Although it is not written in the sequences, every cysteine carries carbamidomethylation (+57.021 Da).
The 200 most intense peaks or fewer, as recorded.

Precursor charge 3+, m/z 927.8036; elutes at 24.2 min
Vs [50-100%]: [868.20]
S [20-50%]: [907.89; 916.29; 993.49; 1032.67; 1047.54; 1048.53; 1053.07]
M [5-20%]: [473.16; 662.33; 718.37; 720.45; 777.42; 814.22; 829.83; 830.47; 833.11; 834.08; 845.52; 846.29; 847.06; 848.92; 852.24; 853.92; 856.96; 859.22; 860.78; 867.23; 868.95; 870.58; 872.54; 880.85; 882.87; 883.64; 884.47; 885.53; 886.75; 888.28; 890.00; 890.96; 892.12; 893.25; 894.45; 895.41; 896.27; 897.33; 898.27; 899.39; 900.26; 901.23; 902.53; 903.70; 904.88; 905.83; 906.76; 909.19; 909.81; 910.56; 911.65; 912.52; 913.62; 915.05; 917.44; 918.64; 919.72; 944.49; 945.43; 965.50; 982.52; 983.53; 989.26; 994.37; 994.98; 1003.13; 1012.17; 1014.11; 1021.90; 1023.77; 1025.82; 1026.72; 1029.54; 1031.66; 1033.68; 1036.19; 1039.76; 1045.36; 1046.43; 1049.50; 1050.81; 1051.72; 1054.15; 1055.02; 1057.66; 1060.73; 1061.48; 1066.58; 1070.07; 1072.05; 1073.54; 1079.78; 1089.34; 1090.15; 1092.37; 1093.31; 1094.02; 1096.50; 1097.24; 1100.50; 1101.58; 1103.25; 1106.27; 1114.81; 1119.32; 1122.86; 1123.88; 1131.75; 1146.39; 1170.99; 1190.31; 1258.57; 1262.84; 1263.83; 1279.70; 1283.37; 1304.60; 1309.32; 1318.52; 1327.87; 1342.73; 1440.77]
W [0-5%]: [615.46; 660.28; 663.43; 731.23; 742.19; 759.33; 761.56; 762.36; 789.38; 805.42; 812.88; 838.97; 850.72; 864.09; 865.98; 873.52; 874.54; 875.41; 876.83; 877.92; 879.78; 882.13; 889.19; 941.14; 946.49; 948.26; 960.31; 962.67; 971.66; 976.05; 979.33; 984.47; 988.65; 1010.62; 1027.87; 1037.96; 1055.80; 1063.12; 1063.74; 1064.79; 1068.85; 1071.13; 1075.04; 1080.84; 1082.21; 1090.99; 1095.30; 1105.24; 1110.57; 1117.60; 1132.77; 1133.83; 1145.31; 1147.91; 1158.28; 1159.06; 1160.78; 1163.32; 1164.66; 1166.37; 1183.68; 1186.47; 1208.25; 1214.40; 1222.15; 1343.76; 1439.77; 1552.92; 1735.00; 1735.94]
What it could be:
#1 KELAYLSELPPTPLHVSEDSSSPER | 99%
Monoisotopic mass: 2780.3869 Da | Intensity explained: 27% | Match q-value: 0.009 | Peptide ends: one end was not made by the enzyme | Order not fixed by the main ion series: K1-E2, L3-A4, E8-L9, P10-L14, S17-E18, S20-R25
Fragment matches:
* 662.33 = y6+
* 993.49 = y9+
* 1092.37 = y10+
* 868.20 = y16++
* 1032.67 = y19++
* 1089.34 = y20++
* 1170.99 = y21++
* 1262.84 = y23++
* 718.37 = b6+
* 805.42 = b7+
* 1047.54 = b9+
* 1552.92 = b14+
* 845.52 = b15++
* 895.41 = b16++
* 1003.13 = b18++
* 1060.73 = b19++
* 888.28 = y8-H2O+
* 720.45 = y13++ or b13++
* 916.29 = b8-H2O+ or y17-NH3++
* 663.43 = y6+ M+1
* 889.19 = y8-H2O+ M+1
* 994.37 = y9+ M+1
* 1048.53 = b9+ M+1
* 1093.31 = y10+ M+1

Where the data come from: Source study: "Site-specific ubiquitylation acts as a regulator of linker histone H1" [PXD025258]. Conditions of this sample: method: intact protein mass, micrOTOF II ESI-TOF. The sample was digested using trypsin. The experiment used CID for fragmentation. Low-resolution MS/MS; allow 0.5 m/z on fragment masses.